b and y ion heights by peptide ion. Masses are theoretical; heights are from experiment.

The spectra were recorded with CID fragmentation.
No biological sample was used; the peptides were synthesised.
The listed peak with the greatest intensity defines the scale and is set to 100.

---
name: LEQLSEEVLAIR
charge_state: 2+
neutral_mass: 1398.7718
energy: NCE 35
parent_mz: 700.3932
ms2:
  - [243.134, 10, "b2"]
  - [288.203, 32, "y2"]
  - [359.240, 61, "y3"]
  - [371.193, 30, "b3"]
  - [415.243, 1, "y7^2+"]
  - [472.324, 52, "y4"]
  - [484.277, 23, "b4"]
  - [515.301, 1, "y9^2+"]
  - [571.309, 44, "b5"]
  - [571.393, 44, "y5"]
  - [579.330, 66, "y10^2+"]
  - [643.851, 5, "y11^2+"]
  - [829.394, 56, "b7"]
  - [829.478, 56, "y7"]
  - [916.510, 100, "y8"]
  - [928.462, 35, "b8"]
  - [1029.594, 44, "y9"]
  - [1041.546, 47, "b9"]
  - [1112.583, 39, "b10"]
  - [1157.652, 23, "y10"]
  - [1225.667, 26, "b11"]
  - [1286.695, 1, "y11"]

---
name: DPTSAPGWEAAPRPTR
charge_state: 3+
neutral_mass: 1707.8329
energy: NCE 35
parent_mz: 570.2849
ms2:
  - [175.119, 1, "y1"]
  - [187.113, 1, "y3^2+"]
  - [213.087, 3, "b2"]
  - [265.164, 1, "y4^2+"]
  - [276.167, 1, "y2"]
  - [314.135, 7, "b3"]
  - [349.209, 1, "y6^2+"]
  - [373.219, 1, "y3"]
  - [384.727, 4, "y7^2+"]
  - [401.167, 4, "b4"]
  - [449.249, 2, "y8^2+"]
  - [472.204, 14, "b5"]
  - [529.320, 2, "y4"]
  - [542.288, 23, "y9^2+"]
  - [619.325, 100, "y11^2+"]
  - [626.278, 2, "b7"]
  - [626.373, 2, "y5"]
  - [654.844, 31, "y12^2+"]
  - [697.410, 7, "y6"]
  - [698.360, 39, "y13^2+"]
  - [717.344, 12, "b14^2+"]
  - [748.884, 19, "y14^2+"]
  - [767.868, 2, "b15^2+"]
  - [768.448, 3, "y7"]
  - [797.410, 1, "y15^2+"]
  - [897.490, 1, "y8"]
  - [941.400, 1, "b9"]
  - [1012.437, 1, "b10"]
  - [1083.474, 1, "b11"]
  - [1083.569, 1, "y9"]
  - [1140.591, 1, "y10"]

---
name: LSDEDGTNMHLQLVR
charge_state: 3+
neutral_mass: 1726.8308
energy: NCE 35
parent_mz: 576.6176
ms2:
  - [175.119, 1, "y1"]
  - [201.123, 4, "b2"]
  - [258.169, 1, "y4^2+"]
  - [274.187, 1, "y2"]
  - [316.150, 2, "b3"]
  - [383.240, 1, "y6^2+"]
  - [387.271, 1, "y3"]
  - [445.193, 3, "b4"]
  - [448.760, 1, "y7^2+"]
  - [505.782, 3, "y8^2+"]
  - [515.330, 2, "y4"]
  - [550.719, 1, "b10^2+"]
  - [556.306, 3, "y9^2+"]
  - [560.220, 4, "b5"]
  - [584.816, 9, "y10^2+"]
  - [607.261, 1, "b11^2+"]
  - [617.241, 1, "b6"]
  - [628.414, 2, "y5"]
  - [642.330, 28, "y11^2+"]
  - [671.291, 1, "b12^2+"]
  - [706.851, 17, "y12^2+"]
  - [718.289, 1, "b7"]
  - [727.833, 1, "b13^2+"]
  - [764.365, 100, "y13^2+"]
  - [777.367, 1, "b14^2+"]
  - [807.881, 52, "y14^2+"]
  - [832.332, 1, "b8"]
  - [896.513, 1, "y7"]
  - [963.372, 1, "b9"]
  - [1010.556, 1, "y8"]
  - [1100.431, 1, "b10"]
  - [1111.604, 1, "y9"]
  - [1168.625, 1, "y10"]
  - [1283.652, 1, "y11"]
  - [1341.574, 1, "b12"]
  - [1454.658, 1, "b13"]

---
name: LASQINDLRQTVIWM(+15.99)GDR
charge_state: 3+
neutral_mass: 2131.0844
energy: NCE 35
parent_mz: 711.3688
ms2:
  - [247.605, 1, "y4^2+"]
  - [272.160, 1, "b3"]
  - [290.146, 1, "y2"]
  - [340.645, 3, "y5^2+"]
  - [347.167, 6, "y3"]
  - [397.187, 8, "y6^2+"]
  - [400.219, 2, "b4"]
  - [446.721, 1, "y7^2+"]
  - [494.203, 9, "y4"]
  - [497.245, 2, "y8^2+"]
  - [506.283, 3, "b9^2+"]
  - [513.303, 5, "b5"]
  - [561.274, 2, "y9^2+"]
  - [570.312, 5, "b10^2+"]
  - [620.836, 19, "b11^2+"]
  - [627.346, 3, "b6"]
  - [639.325, 7, "y10^2+"]
  - [670.370, 67, "b12^2+"]
  - [680.282, 41, "y5"]
  - [695.867, 28, "y11^2+"]
  - [726.912, 19, "b13^2+"]
  - [742.373, 5, "b7"]
  - [753.380, 5, "y12^2+"]
  - [793.366, 100, "y6"]
  - [810.402, 41, "y13^2+"]
  - [855.457, 3, "b8"]
  - [866.944, 28, "y14^2+"]
  - [892.435, 12, "y7"]
  - [893.469, 17, "b15^2+"]
  - [930.973, 8, "y15^2+"]
  - [974.489, 57, "y16^2+"]
  - [979.494, 4, "b17^2+"]
  - [993.482, 3, "y8"]
  - [1010.007, 5, "y17^2+"]
  - [1011.558, 2, "b9"]
  - [1121.541, 3, "y9"]
  - [1139.617, 1, "b10"]
  - [1240.664, 1, "b11"]
  - [1277.642, 1, "y10"]
  - [1339.733, 3, "b12"]
  - [1390.726, 1, "y11"]
  - [1452.817, 1, "b13"]
  - [1638.896, 1, "b14"]

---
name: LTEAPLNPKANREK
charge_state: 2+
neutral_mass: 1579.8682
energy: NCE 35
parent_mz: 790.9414
ms2:
  - [276.155, 1, "y2"]
  - [344.182, 3, "b3"]
  - [415.219, 7, "b4"]
  - [421.746, 1, "y7^2+"]
  - [432.257, 2, "y3"]
  - [478.767, 5, "y8^2+"]
  - [512.271, 2, "b5"]
  - [518.295, 1, "b10^2+"]
  - [535.309, 3, "y9^2+"]
  - [546.299, 12, "y4"]
  - [575.317, 18, "b11^2+"]
  - [583.836, 85, "y10^2+"]
  - [617.337, 19, "y5"]
  - [619.354, 100, "y11^2+"]
  - [625.356, 4, "b6"]
  - [653.367, 7, "b12^2+"]
  - [683.875, 33, "y12^2+"]
  - [717.889, 32, "b13^2+"]
  - [734.399, 20, "y13^2+"]
  - [739.398, 17, "b7"]
  - [745.432, 5, "y6"]
  - [836.451, 1, "b8"]
  - [842.484, 87, "y7"]
  - [956.527, 30, "y8"]
  - [964.546, 2, "b9"]
  - [1035.583, 6, "b10"]
  - [1069.611, 6, "y9"]
  - [1149.626, 13, "b11"]
  - [1166.664, 67, "y10"]
  - [1237.701, 6, "y11"]
  - [1305.727, 2, "b12"]
  - [1366.744, 4, "y12"]
  - [1434.770, 1, "b13"]

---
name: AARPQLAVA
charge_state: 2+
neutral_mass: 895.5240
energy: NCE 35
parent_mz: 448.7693
ms2:
  - [143.081, 1, "b2"]
  - [189.123, 4, "y2"]
  - [198.621, 1, "b4^2+"]
  - [260.160, 1, "y3"]
  - [299.183, 1, "b3"]
  - [319.193, 1, "b6^2+"]
  - [354.711, 12, "b7^2+"]
  - [373.245, 1, "y4"]
  - [396.235, 1, "b4"]
  - [404.245, 100, "b8^2+"]
  - [413.251, 1, "y8^2+"]
  - [501.303, 1, "y5"]
  - [524.294, 1, "b5"]
  - [598.356, 1, "y6"]
  - [637.378, 2, "b6"]
  - [708.415, 17, "b7"]
  - [754.457, 1, "y7"]
  - [807.484, 2, "b8"]
  - [825.494, 1, "y8"]

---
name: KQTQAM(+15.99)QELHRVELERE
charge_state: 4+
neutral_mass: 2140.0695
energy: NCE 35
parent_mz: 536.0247
ms2:
  - [217.106, 3, "y3^2+"]
  - [243.637, 6, "b4^2+"]
  - [257.161, 7, "b2"]
  - [279.156, 4, "b5^2+"]
  - [304.162, 6, "y2"]
  - [338.169, 2, "y5^2+"]
  - [352.673, 9, "b6^2+"]
  - [356.525, 6, "y8^3+"]
  - [358.208, 6, "b3"]
  - [394.219, 17, "y9^3+"]
  - [404.533, 5, "b10^3+"]
  - [433.204, 6, "y3"]
  - [437.233, 8, "y10^3+"]
  - [456.566, 19, "b11^3+"]
  - [465.754, 15, "y7^2+"]
  - [479.920, 17, "y11^3+"]
  - [486.267, 46, "b4"]
  - [489.589, 10, "b12^3+"]
  - [528.931, 9, "y12^3+"]
  - [532.603, 1, "b13^3+"]
  - [534.283, 1, "y8^2+"]
  - [537.766, 1, "b9^2+"]
  - [546.288, 11, "y4"]
  - [552.611, 15, "y13^3+"]
  - [557.304, 21, "b5"]
  - [570.298, 11, "b14^3+"]
  - [590.825, 100, "y9^2+"]
  - [595.297, 15, "y14^3+"]
  - [606.296, 10, "b10^2+"]
  - [613.312, 12, "b15^3+"]
  - [655.347, 77, "y10^2+"]
  - [671.665, 49, "y16^3+"]
  - [675.331, 23, "y5"]
  - [684.346, 7, "b11^2+"]
  - [704.340, 19, "b6"]
  - [719.376, 89, "y11^2+"]
  - [733.880, 5, "b12^2+"]
  - [774.399, 8, "y6"]
  - [792.894, 17, "y12^2+"]
  - [798.402, 5, "b13^2+"]
  - [828.412, 16, "y13^2+"]
  - [832.398, 4, "b7"]
  - [892.441, 7, "y14^2+"]
  - [919.465, 1, "b15^2+"]
  - [930.500, 1, "y7"]
  - [961.441, 3, "b8"]
  - [997.515, 1, "b16^2+"]
  - [1067.559, 1, "y8"]
  - [1074.525, 1, "b9"]

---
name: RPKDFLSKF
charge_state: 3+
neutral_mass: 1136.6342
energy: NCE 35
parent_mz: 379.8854
ms2:
  - [166.086, 52, "y1"]
  - [191.110, 1, "y3^2+"]
  - [191.632, 1, "b3^2+"]
  - [247.652, 3, "y4^2+"]
  - [249.145, 63, "b4^2+"]
  - [254.161, 82, "b2"]
  - [294.181, 11, "y2"]
  - [321.186, 24, "y5^2+"]
  - [322.679, 66, "b5^2+"]
  - [379.221, 1, "b6^2+"]
  - [381.213, 2, "y3"]
  - [382.256, 11, "b3"]
  - [422.737, 5, "b7^2+"]
  - [442.747, 28, "y7^2+"]
  - [486.785, 100, "b8^2+"]
  - [491.274, 10, "y8^2+"]
  - [494.297, 85, "y4"]
  - [497.283, 64, "b4"]
  - [641.366, 29, "y5"]
  - [644.352, 6, "b5"]
  - [756.393, 9, "y6"]
  - [757.436, 17, "b6"]
  - [844.468, 9, "b7"]
  - [884.488, 1, "y7"]
  - [981.540, 1, "y8"]

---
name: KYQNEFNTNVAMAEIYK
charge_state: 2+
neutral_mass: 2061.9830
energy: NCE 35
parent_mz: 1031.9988
ms2:
  - [292.166, 5, "b2"]
  - [310.176, 14, "y2"]
  - [420.224, 10, "b3"]
  - [423.260, 23, "y3"]
  - [513.238, 1, "b8^2+"]
  - [534.267, 11, "b4"]
  - [552.303, 31, "y4"]
  - [570.259, 2, "b9^2+"]
  - [570.292, 2, "y10^2+"]
  - [619.794, 6, "b10^2+"]
  - [623.340, 42, "y5"]
  - [627.313, 1, "y11^2+"]
  - [655.312, 8, "b11^2+"]
  - [663.310, 22, "b5"]
  - [720.832, 8, "b12^2+"]
  - [754.380, 51, "y6"]
  - [756.351, 19, "b13^2+"]
  - [765.369, 6, "y13^2+"]
  - [810.378, 22, "b6"]
  - [820.872, 26, "b14^2+"]
  - [822.390, 6, "y14^2+"]
  - [825.417, 100, "y7"]
  - [877.414, 41, "b15^2+"]
  - [886.420, 8, "y15^2+"]
  - [924.421, 50, "b7"]
  - [924.486, 50, "y8"]
  - [967.951, 66, "y16^2+"]
  - [1025.469, 1, "b8"]
  - [1038.529, 24, "y9"]
  - [1139.512, 70, "b9"]
  - [1139.577, 70, "y10"]
  - [1238.580, 52, "b10"]
  - [1253.620, 75, "y11"]
  - [1309.617, 35, "b11"]
  - [1400.688, 92, "y12"]
  - [1440.658, 35, "b12"]
  - [1511.695, 27, "b13"]
  - [1529.730, 29, "y13"]
  - [1640.737, 37, "b14"]
  - [1643.773, 41, "y14"]
  - [1753.821, 44, "b15"]
  - [1771.832, 10, "y15"]
  - [1916.885, 8, "b16"]
  - [1934.895, 9, "y16"]